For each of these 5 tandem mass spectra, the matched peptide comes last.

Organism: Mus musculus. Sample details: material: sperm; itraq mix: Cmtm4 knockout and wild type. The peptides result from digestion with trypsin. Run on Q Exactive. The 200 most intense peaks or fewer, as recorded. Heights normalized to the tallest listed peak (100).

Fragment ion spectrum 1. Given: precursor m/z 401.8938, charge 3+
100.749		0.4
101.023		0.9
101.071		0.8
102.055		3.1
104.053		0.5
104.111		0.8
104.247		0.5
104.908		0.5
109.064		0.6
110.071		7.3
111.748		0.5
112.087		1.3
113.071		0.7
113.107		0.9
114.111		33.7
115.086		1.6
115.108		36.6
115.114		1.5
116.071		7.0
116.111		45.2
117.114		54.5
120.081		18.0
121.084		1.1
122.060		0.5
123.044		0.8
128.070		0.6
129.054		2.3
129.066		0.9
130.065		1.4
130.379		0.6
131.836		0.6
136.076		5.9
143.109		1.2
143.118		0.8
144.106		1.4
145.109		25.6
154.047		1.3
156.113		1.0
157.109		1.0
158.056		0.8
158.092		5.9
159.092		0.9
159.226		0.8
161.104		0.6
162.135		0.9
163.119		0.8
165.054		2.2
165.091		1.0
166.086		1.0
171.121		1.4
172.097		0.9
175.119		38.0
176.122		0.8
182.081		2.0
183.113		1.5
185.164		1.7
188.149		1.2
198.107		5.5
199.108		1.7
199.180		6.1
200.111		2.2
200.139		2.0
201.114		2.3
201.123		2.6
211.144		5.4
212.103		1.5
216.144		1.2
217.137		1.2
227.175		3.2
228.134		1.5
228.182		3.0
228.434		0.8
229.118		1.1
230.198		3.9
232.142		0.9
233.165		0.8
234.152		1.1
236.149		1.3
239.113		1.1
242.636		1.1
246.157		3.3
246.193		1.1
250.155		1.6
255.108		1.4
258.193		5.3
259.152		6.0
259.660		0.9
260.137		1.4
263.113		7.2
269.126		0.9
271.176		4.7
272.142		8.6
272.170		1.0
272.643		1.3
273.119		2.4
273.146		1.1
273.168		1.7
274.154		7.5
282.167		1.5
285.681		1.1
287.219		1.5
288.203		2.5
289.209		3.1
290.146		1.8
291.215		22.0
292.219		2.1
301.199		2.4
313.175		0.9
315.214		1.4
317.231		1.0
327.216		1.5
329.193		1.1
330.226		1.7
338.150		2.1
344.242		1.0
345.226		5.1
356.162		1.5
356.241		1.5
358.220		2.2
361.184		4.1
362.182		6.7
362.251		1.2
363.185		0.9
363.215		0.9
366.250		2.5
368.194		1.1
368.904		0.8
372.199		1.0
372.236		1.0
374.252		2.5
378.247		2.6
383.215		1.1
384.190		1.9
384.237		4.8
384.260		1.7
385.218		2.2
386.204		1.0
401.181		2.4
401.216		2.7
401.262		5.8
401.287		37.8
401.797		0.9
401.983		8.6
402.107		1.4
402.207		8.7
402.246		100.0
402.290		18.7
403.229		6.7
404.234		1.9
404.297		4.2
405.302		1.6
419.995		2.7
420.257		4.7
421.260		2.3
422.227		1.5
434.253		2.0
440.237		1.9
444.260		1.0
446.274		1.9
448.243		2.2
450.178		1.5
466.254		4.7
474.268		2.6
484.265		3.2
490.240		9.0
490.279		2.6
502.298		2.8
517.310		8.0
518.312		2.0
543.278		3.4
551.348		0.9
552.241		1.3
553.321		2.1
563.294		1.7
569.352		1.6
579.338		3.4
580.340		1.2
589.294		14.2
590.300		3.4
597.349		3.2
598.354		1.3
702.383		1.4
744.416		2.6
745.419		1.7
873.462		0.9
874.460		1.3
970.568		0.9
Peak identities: {"102.06": "immonium E", "112.09": "immonium R-NH3", "114.11": "reporter", "115.11": "reporter", "115.11": "reporter", "116.11": "reporter", "117.11": "reporter", "145.11": "whole tag", "157.11": "y1-H2O+", "158.09": "y1-NH3+", "175.12": "y1+", "176.12": "y1+ 13C", "246.16": "a1+", "273.12": "y2-NH3+", "274.15": "b1+", "290.15": "y2+", "361.18": "b2+", "385.22": "y3-H2O+", "386.20": "y3-NH3+", "446.27": "a3+", "474.27": "b3+", "502.30": "y4+", "589.29": "b4+", "590.30": "b4+ 13C", "702.38": "b5+"}
Potential peptides:
- [+144.1021]-ESIDLVLDR [secure, 98%]

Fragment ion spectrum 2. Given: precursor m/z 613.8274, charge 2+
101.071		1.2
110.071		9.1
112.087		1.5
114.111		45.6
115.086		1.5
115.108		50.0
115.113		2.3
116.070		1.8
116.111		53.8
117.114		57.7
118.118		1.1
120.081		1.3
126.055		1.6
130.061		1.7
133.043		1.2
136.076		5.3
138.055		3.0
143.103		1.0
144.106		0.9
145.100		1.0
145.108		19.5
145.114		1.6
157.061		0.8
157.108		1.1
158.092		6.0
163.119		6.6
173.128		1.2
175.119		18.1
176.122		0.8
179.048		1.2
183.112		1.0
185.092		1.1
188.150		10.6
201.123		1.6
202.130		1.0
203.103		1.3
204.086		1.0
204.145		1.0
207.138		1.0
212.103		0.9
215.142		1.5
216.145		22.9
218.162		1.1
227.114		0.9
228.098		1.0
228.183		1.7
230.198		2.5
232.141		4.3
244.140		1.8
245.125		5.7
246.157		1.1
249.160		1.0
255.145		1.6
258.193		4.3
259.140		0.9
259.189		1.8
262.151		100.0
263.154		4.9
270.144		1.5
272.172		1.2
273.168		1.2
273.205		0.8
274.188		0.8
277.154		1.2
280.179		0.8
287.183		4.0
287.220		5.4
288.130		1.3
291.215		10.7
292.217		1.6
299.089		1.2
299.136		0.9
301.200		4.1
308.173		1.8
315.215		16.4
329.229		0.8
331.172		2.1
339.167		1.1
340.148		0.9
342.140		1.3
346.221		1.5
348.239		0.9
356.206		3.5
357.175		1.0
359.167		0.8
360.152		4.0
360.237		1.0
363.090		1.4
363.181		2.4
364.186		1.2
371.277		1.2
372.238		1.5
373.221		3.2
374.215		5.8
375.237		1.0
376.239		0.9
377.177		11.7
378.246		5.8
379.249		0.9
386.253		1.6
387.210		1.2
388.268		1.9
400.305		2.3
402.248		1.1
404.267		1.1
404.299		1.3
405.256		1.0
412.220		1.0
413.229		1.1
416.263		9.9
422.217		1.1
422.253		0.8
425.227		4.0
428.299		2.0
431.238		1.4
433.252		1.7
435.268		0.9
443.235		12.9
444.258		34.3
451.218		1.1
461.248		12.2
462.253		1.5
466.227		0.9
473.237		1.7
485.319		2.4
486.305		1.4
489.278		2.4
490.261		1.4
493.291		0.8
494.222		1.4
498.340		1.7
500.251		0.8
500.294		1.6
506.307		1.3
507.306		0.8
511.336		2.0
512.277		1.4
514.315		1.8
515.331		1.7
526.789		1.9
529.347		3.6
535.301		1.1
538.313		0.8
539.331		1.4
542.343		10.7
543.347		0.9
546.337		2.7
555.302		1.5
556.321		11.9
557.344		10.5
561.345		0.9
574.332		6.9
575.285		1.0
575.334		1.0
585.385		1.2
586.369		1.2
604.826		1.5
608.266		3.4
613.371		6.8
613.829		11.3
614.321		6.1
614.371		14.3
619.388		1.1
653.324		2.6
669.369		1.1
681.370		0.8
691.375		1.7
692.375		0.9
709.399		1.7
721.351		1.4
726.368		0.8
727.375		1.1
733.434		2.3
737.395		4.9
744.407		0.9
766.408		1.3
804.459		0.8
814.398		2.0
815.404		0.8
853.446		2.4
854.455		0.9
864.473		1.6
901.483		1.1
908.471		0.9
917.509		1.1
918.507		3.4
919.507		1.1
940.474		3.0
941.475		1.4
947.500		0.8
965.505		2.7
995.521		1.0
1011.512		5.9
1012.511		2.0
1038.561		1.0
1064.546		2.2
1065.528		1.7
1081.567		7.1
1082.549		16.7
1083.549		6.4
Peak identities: {"101.07": "immonium Q", "114.11": "reporter", "115.11": "reporter", "115.11": "reporter", "116.11": "reporter", "117.11": "reporter", "118.12": "reporter 13C", "145.11": "whole tag", "204.15": "a1+", "232.14": "b1+", "273.21": "y1-H2O+", "274.19": "y1-NH3+", "291.22": "y1+", "292.22": "y1+ 13C", "360.24": "y2-H2O+", "363.18": "b2+", "364.19": "b2+ 13C", "378.25": "y2+", "379.25": "y2+ 13C", "466.23": "a3+", "489.28": "y3-NH3+", "494.22": "b3+", "506.31": "y3+", "507.31": "y3+ 13C", "604.83": "prec-H2O++", "608.27": "b4+", "613.83": "prec++", "619.39": "y4+", "721.35": "b5+", "733.43": "y5+", "864.47": "y6+", "995.52": "y7+"}
Potential peptides:
- [+144.1021]-SMMNLQSK[+144.1021] [probable, 90%]

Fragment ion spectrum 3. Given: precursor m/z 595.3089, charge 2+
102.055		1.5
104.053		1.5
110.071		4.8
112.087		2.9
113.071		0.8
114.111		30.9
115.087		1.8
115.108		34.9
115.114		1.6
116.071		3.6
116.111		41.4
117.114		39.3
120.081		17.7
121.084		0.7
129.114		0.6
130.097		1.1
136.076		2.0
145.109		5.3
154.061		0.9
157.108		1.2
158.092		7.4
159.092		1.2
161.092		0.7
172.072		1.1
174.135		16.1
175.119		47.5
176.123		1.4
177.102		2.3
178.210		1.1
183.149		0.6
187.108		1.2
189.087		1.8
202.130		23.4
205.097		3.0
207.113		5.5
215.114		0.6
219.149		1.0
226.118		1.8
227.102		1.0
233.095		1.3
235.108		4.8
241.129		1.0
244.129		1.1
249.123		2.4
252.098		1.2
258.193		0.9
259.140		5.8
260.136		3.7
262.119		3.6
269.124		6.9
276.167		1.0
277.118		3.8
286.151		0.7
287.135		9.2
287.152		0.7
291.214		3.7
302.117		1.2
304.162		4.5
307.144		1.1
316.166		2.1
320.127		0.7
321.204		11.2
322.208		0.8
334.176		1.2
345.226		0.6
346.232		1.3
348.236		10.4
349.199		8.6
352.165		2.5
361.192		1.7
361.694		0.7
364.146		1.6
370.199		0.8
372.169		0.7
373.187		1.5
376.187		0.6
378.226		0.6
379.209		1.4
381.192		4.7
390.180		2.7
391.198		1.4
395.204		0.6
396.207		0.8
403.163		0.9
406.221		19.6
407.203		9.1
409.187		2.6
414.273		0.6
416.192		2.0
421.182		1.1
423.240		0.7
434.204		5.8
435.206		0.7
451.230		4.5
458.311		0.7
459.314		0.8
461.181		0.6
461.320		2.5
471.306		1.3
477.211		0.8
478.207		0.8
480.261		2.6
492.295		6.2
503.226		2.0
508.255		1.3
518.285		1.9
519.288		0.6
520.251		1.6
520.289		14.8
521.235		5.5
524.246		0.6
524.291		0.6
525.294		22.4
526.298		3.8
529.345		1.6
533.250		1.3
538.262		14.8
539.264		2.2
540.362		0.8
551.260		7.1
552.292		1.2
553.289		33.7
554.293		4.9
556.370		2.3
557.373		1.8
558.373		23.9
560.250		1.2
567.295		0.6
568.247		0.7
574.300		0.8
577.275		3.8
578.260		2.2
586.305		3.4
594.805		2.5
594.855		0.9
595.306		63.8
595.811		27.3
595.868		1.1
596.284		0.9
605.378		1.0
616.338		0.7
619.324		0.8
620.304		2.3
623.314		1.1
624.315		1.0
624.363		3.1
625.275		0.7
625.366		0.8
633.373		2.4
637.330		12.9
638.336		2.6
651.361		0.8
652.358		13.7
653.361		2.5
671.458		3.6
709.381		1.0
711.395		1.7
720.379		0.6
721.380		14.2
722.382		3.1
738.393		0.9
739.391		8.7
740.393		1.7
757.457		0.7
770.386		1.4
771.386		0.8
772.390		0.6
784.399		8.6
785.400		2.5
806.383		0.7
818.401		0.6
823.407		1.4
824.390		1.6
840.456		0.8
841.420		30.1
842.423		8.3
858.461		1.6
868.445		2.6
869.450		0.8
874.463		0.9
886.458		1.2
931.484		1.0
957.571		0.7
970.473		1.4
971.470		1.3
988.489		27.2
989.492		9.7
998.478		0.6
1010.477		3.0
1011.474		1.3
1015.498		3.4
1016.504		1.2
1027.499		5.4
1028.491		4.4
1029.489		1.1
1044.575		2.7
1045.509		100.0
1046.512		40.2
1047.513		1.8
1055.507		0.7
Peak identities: {"102.06": "immonium E", "112.09": "immonium R-NH3", "114.11": "reporter", "115.11": "reporter", "115.11": "reporter", "116.11": "reporter", "117.11": "reporter", "120.08": "immonium F", "121.08": "immonium F 13C", "129.11": "immonium R", "145.11": "whole tag", "157.11": "y1-H2O+", "158.09": "y1-NH3+", "174.14": "a1+", "175.12": "y1+", "176.12": "y1+ 13C", "177.10": "int FG-CO", "187.11": "int VS", "202.13": "b1+", "205.10": "int FG", "207.11": "int SF-CO", "235.11": "int SF", "249.12": "int FE-CO", "277.12": "int FE", "286.15": "y2-H2O+", "287.14": "y2-NH3+", "304.16": "y2+", "316.17": "int FVS-H2O", "321.20": "a2+", "322.21": "a2+ 13C", "334.18": "int FVS", "349.20": "b2+", "352.17": "int FGF", "378.23": "a3+", "391.20": "int GFVS", "406.22": "b3+", "434.20": "y3-NH3+", "435.21": "y3-NH3+ 13C", "451.23": "y3+", "520.25": "y4-H2O+", "521.24": "y4-NH3+", "525.29": "a4+", "526.30": "a4+ 13C", "538.26": "y4+", "539.26": "y4+ 13C", "553.29": "b4+", "554.29": "b4+ 13C", "586.31": "prec-H2O++", "595.31": "prec++", "595.81": "prec++ 13C", "619.32": "y5-H2O+", "620.30": "y5-NH3+", "624.36": "a5+", "625.37": "a5+ 13C", "637.33": "y5+", "638.34": "y5+ 13C", "652.36": "b5+", "653.36": "b5+ 13C", "711.40": "a6+", "721.38": "b6-H2O+", "722.38": "b6-H2O+ 13C", "739.39": "b6+", "740.39": "b6+ 13C", "784.40": "y6+", "785.40": "y6+ 13C", "823.41": "y7-H2O+", "824.39": "y7-NH3+", "841.42": "y7+", "842.42": "y7+ 13C", "858.46": "a7+", "868.45": "b7-H2O+", "869.45": "b7-H2O+ 13C", "886.46": "b7+", "970.47": "y8-H2O+", "971.47": "y8-H2O+ 13C", "988.49": "y8+", "989.49": "y8+ 13C", "1015.50": "b8+", "1016.50": "b8+ 13C"}
Potential peptides:
- [+144.1021]-GFGFVSFER [secure, 99%]

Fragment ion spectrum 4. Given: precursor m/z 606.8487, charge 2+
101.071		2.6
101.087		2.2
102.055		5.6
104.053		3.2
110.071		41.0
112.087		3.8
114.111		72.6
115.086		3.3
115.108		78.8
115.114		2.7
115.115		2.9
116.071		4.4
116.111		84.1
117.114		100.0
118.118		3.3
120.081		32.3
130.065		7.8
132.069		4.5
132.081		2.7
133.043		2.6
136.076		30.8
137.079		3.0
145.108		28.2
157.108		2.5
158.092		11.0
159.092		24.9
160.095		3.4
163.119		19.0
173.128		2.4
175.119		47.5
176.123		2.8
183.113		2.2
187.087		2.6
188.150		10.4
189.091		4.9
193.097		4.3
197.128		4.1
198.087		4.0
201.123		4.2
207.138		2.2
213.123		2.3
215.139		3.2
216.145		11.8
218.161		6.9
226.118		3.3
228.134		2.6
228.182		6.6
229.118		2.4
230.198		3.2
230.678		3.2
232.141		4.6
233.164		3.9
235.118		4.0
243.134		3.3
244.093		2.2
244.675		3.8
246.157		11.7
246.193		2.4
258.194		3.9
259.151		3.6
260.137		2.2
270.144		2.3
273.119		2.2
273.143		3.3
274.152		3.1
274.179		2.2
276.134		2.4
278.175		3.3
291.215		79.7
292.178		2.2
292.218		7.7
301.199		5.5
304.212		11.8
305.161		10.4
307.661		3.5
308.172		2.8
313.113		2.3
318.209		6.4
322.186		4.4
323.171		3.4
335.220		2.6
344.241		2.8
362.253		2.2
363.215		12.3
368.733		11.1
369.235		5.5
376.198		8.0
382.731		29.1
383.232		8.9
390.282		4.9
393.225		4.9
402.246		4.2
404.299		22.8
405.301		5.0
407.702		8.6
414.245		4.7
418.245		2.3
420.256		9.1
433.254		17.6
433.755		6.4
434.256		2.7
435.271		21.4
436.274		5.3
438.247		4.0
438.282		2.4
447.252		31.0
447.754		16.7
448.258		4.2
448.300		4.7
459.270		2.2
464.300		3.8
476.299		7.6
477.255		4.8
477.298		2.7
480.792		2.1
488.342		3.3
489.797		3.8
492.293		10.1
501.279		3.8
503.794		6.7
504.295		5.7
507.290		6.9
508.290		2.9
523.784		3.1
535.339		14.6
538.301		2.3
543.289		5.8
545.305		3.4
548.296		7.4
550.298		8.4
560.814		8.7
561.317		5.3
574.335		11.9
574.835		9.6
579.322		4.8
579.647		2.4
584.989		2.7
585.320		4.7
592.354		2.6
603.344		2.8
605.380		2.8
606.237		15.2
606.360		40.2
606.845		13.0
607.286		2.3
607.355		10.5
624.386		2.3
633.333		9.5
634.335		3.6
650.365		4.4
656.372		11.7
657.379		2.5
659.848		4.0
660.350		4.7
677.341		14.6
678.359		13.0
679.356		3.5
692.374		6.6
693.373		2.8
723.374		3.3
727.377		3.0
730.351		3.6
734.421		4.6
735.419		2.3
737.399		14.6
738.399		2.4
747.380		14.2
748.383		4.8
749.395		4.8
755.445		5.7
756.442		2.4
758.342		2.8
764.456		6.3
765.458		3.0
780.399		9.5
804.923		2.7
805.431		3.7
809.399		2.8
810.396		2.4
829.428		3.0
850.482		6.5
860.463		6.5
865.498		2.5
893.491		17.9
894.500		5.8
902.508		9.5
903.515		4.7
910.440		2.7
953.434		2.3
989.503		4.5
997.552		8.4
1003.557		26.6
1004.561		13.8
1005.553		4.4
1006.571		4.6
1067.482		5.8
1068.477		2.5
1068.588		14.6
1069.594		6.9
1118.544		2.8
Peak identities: {"104.05": "immonium M", "114.11": "reporter", "115.11": "reporter", "115.11": "reporter", "115.12": "reporter", "116.11": "reporter", "117.11": "reporter", "118.12": "reporter 13C", "120.08": "immonium F", "145.11": "whole tag", "188.15": "a1+", "216.15": "b1+", "291.22": "y1+", "292.22": "y1+ 13C", "335.22": "a2+", "363.22": "b2+", "404.30": "y2+", "405.30": "y2+ 13C", "448.30": "a3+", "476.30": "b3+", "477.30": "b3+ 13C", "535.34": "y3+", "606.85": "prec++", "650.37": "y4+", "660.35": "b5-H2O+", "678.36": "b5+", "679.36": "b5+ 13C", "737.40": "y5+", "738.40": "y5+ 13C", "809.40": "b6+", "810.40": "b6+ 13C", "850.48": "y6+", "997.55": "y7+"}
Potential peptides:
- [+144.1021]-AFLSDMIK[+144.1021] [secure, 99%]

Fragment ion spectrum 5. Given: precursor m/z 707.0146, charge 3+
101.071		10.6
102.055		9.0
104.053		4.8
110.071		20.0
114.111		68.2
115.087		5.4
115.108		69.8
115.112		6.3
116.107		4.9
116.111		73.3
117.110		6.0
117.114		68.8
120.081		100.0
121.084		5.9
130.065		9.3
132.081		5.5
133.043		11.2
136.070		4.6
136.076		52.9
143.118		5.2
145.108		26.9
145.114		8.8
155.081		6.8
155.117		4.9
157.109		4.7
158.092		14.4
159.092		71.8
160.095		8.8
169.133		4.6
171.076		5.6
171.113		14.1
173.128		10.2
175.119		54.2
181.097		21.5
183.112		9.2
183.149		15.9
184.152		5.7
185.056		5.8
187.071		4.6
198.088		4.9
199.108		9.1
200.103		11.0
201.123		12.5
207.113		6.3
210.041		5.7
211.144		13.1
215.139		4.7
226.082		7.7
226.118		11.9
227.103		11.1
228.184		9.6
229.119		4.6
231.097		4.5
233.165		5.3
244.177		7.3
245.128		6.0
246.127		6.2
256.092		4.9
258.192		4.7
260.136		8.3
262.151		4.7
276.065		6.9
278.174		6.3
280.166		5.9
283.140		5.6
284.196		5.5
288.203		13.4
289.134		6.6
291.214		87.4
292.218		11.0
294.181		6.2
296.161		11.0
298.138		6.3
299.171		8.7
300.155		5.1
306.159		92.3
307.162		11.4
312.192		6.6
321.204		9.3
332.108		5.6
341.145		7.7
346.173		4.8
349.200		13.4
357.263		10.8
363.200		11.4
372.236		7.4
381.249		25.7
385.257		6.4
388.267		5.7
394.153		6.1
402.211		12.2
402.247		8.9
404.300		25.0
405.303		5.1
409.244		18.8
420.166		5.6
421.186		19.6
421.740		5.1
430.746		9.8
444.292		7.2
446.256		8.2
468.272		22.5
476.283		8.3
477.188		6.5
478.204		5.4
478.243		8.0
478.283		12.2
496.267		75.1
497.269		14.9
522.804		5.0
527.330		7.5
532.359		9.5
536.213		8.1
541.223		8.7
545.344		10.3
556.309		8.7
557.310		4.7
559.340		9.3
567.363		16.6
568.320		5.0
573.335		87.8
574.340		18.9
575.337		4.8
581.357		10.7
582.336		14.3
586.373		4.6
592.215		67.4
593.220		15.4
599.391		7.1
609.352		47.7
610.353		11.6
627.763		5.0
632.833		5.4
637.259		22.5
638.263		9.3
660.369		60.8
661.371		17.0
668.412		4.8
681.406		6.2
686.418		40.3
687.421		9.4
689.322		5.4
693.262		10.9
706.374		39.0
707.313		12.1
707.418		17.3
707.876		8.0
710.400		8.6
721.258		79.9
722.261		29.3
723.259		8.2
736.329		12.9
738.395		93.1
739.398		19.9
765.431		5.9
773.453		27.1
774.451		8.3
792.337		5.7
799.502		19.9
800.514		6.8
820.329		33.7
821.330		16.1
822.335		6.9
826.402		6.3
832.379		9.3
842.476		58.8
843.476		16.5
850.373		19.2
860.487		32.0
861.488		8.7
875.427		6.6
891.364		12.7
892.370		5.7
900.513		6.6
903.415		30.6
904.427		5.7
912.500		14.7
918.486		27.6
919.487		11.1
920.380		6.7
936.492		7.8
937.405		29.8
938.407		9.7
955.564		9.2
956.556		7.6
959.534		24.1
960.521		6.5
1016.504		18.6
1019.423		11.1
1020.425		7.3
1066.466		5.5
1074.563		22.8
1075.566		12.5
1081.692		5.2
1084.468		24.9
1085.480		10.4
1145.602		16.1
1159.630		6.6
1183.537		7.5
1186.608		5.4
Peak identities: {"102.06": "immonium E", "104.05": "immonium M", "114.11": "reporter", "115.11": "reporter", "115.11": "reporter", "116.11": "reporter", "116.11": "reporter", "117.11": "reporter", "117.11": "reporter", "120.08": "immonium F", "121.08": "immonium F 13C", "145.11": "whole tag", "157.11": "y1-H2O+", "158.09": "y1-NH3+", "175.12": "y1+", "289.13": "y2-NH3+", "306.16": "y2+", "307.16": "y2+ 13C", "321.20": "a2+", "332.11": "int TDD", "349.20": "b2+", "421.19": "y3+", "468.27": "a3+", "496.27": "b3+", "497.27": "b3+ 13C", "536.21": "y4+", "581.36": "a4+", "609.35": "b4+", "610.35": "b4+ 13C", "637.26": "y5+", "638.26": "y5+ 13C", "710.40": "a5+", "736.33": "y6+", "738.40": "b5+", "739.40": "b5+ 13C", "850.37": "y7+", "918.49": "b7-H2O+", "919.49": "b7-H2O+ 13C", "920.38": "y8-NH3+", "936.49": "b7+", "937.41": "y8+", "938.41": "y8+ 13C", "1066.47": "y9-H2O+", "1084.47": "y9+", "1085.48": "y9+ 13C", "1183.54": "y10+"}
Potential peptides:
- [+144.1021]-GFFIEPTVFSNVTDDMR [secure, 99%]